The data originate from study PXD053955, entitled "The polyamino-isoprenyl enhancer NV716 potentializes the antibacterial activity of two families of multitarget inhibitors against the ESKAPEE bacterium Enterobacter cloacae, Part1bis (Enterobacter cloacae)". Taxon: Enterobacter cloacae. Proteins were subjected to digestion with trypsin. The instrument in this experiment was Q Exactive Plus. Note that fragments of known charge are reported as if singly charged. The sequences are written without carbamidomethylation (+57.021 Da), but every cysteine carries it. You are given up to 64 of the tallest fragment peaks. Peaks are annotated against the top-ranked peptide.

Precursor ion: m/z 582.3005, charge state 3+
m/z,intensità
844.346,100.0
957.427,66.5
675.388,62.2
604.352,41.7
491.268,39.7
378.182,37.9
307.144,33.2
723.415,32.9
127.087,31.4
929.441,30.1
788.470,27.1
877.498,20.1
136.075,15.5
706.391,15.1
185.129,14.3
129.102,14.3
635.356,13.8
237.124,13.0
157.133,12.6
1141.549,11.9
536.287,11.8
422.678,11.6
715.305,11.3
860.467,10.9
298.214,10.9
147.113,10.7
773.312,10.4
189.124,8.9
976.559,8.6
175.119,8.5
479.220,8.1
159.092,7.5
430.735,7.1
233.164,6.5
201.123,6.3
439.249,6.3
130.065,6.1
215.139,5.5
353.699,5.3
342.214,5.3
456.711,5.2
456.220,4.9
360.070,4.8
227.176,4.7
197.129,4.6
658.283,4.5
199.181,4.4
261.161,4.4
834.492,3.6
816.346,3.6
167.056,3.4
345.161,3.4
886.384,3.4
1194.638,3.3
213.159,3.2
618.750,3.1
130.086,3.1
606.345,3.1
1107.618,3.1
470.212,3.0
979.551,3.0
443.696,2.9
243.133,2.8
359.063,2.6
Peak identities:
- y1, 147.113
- y2, 307.144
- y3, 378.182
- y4, 491.268
- y5, 604.352
- y6, 675.388
- y7, 788.470
- b7, 715.305
- b8, 844.346
- b8(2+), 422.678
- b9, 957.427
- b9(2+), 479.220
- b11, 1141.549
- y1-H2O, 129.102
- y1-NH3, 130.086
- b9-H2O(2+), 470.212
- a8, 816.346
- a9, 929.441
- int LA-CO, 157.133
- int LA, 185.129
- int LL-CO, 199.181
- int EL-CO, 215.139
- int LL, 227.176
- int EL, 243.133
- int LLA, 298.214
- int LAC, 345.161
Top candidate: AN(+0.98)GRDAEELLAILACK [90%]
PTMs: deamidation on N2
Chemical formula: C73H125N21O26S
Calculated mass: 1743.8825 Da
Precursor mass error: -1.6 ppm
Share of listed intensity explained: 65%
From protein: Alpha,alpha-phosphotrehalase (treC, A0A7H8U9P7)
Precursor neutral mass: 1743.880 Da